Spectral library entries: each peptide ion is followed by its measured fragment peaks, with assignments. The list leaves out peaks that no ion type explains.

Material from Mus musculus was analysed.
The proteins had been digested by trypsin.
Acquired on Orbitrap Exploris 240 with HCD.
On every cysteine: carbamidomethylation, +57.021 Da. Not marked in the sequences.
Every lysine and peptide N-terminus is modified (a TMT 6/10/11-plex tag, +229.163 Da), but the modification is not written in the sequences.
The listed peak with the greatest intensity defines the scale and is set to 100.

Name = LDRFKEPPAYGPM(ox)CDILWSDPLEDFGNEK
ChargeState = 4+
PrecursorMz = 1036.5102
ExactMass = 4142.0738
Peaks
120.079; 9 "imm(F)" | 159.089; 47 "imm(W)" | 183.146; 21 "internal-PL-CO" | 211.141; 14 "internal-PL" | 230.166; 30 "intact tag"
340.181; 7 "internal-PLE" | 376.270; 36 "y1" | 455.206; 19 "internal-DPLE" | 458.274; 8 "b2" | 505.310; 17 "y2"
520.145; 7 "internal-PM(ox)CD" | 619.352; 21 "y3" | 624.370; 24 "b6++" | 639.321; 7 "y9++" | 676.371; 65 "y4"
751.367; 49 "b15+++" | 751.701; 100 "b15+++ isotope" | 756.936; 18 "b9++" | 789.063; 10 "b16+++" | 789.394; 17 "b16+++ isotope"
823.437; 39 "y5" | 838.468; 15 "b10++" | 838.970; 25 "b10++ isotope" | 866.979; 23 "b11++" | 938.462; 42 "y6"
1049.488; 10 "y7-H2O" | 1067.503; 27 "y7" | 1126.546; 30 "b15++" | 1180.586; 7 "y8" | 1183.091; 10 "b16++"
1219.744; 8 "a6" | 1247.732; 22 "b6" | 1260.619; 7 "y9-NH3" | 1277.636; 44 "y9" | 1479.693; 8 "y11"
Posterior probability: 99%

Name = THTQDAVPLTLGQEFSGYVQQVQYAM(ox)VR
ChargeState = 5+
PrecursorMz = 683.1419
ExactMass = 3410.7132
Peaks
120.079; 24 "imm(F)" | 136.074; 46 "imm(Y)" | 175.116; 10 "y1" | 183.146; 19 "internal-PL-CO" | 186.084; 12 "internal-GQ"
211.141; 15 "internal-PL" | 215.136; 8 "internal-LT" | 228.131; 9 "internal-VQ" | 230.166; 8 "intact tag" | 239.110; 5 "internal-HT"
257.120; 5 "internal-QQ" | 292.124; 4 "internal-QY" | 294.177; 42 "internal-PLT-H2O" | 308.119; 8 "internal-SGY" | 312.187; 24 "internal-PLT"
315.125; 8 "internal-QDA" | 349.191; 5 "b4++" | 356.187; 5 "internal-VQQ" | 383.184; 5 "internal-DAVP" | 397.698; 7 "b5-H2O++"
406.703; 50 "b5++" | 421.216; 4 "y3" | 428.254; 10 "y4-CH4SO" | 433.216; 6 "b6-H2O++" | 442.221; 92 "b6++"
468.270; 8 "b2" | 491.754; 67 "b7++" | 540.280; 12 "b8++" | 569.317; 5 "b3" | 591.316; 20 "y5-CH4SO"
596.821; 11 "b9++" | 638.338; 13 "b10-H2O++" | 647.344; 9 "b10++" | 655.312; 25 "y5" | 719.372; 42 "y6-CH4SO"
766.342; 5 "y6-NH3" | 783.368; 34 "y6" | 812.396; 18 "b5" | 818.438; 24 "y7-CH4SO" | 882.435; 15 "y7"
883.434; 40 "b6" | 946.495; 12 "y8-CH4SO" | 954.505; 15 "a7" | 964.491; 4 "b7-H2O" | 982.499; 100 "b7"
1010.490; 10 "y8" | 1074.552; 13 "y9-CH4SO" | 1138.552; 8 "y9" | 1173.620; 5 "y10-CH4SO"
Posterior probability: 99%

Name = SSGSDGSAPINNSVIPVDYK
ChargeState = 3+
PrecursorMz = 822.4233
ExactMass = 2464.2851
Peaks
169.131; 13 "internal-PV-CO" | 183.146; 19 "internal-PI-CO" | 197.125; 4 "internal-PV" | 202.079; 6 "internal-NS" | 211.141; 8 "internal-PI"
229.089; 7 "internal-NN" | 230.166; 38 "intact tag" | 298.110; 15 "internal-NNS-H2O" | 312.150; 6 "internal-PVD" | 316.120; 6 "internal-NNS"
325.182; 15 "internal-PIN" | 376.270; 22 "y1" | 404.230; 4 "b2" | 425.742; 5 "y5++" | 439.223; 6 "internal-PINN"
526.253; 7 "internal-PINNS" | 539.331; 54 "y2" | 548.278; 8 "b4" | 654.355; 32 "y3" | 663.305; 32 "b5"
702.319; 5 "b6-H2O" | 720.326; 9 "b6" | 753.421; 17 "y4" | 779.359; 12 "a7" | 789.345; 19 "b7-H2O"
807.355; 47 "b7" | 850.395; 24 "a8" | 850.472; 91 "y5" | 860.380; 17 "b8-H2O" | 878.391; 100 "b8"
963.554; 15 "y6" | 975.444; 9 "b9" | 1060.531; 9 "a10" | 1088.520; 22 "b10" | 1202.573; 4 "b11"
Posterior probability: 99%

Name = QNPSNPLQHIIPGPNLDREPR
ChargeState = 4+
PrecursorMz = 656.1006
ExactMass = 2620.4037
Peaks
110.070; 61 "imm(H)" | 175.116; 21 "y1" | 183.146; 13 "internal-PL-CO" | 211.141; 6 "internal-PL" | 212.100; 5 "internal-NP"
223.152; 15 "internal-HI-CO" | 230.167; 24 "intact tag" | 251.146; 12 "internal-HI" | 266.121; 8 "internal-QH" | 272.168; 64 "y2"
279.157; 6 "y4++" | 339.197; 8 "internal-PLQ" | 358.223; 12 "b1" | 379.203; 13 "internal-LQH" | 472.265; 57 "b2"
540.281; 6 "y4-NH3" | 557.306; 16 "y4" | 567.279; 9 "y10-NH3++" | 575.793; 51 "y10++" | 594.279; 7 "internal-PGPNLD"
623.323; 8 "b9++" | 632.334; 21 "y11++" | 638.335; 13 "b4-H2O" | 688.874; 14 "y12++" | 742.393; 10 "a5"
753.364; 5 "b5-NH3" | 757.402; 20 "y13++" | 770.387; 100 "b5" | 812.918; 12 "y14-NH3++" | 821.430; 9 "y14++"
821.931; 10 "y14++ isotope" | 952.522; 5 "a7" | 980.521; 13 "b7" | 1036.497; 6 "y9-NH3" | 1108.572; 19 "b8"
1132.569; 8 "y10-H2O" | 1133.553; 24 "y10-NH3" | 1150.577; 14 "y10" | 1246.633; 6 "y11-NH3"
Posterior probability: 99%

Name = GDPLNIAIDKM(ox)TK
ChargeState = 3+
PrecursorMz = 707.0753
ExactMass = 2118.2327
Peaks
230.167; 65 "intact tag" | 325.182; 7 "internal-PLN" | 376.270; 49 "y1" | 402.212; 64 "b2" | 459.306; 39 "y2-H2O"
460.290; 7 "y2-NH3" | 477.316; 8 "y2" | 560.350; 7 "y3-CH4SO" | 612.346; 11 "b4" | 685.740; 100 "precursor-CH4SO+++"
698.392; 6 "a5" | 726.386; 32 "b5" | 748.433; 6 "b10++" | 827.504; 24 "y11-CH4SO++" | 839.470; 10 "b6"
859.506; 7 "y11++" | 910.506; 13 "b7" | 1023.584; 6 "b8" | 1032.630; 10 "y5-CH4SO" | 1138.615; 13 "b9"
1145.708; 7 "y6-CH4SO" | 1216.749; 8 "y7-CH4SO"
Posterior probability: 99%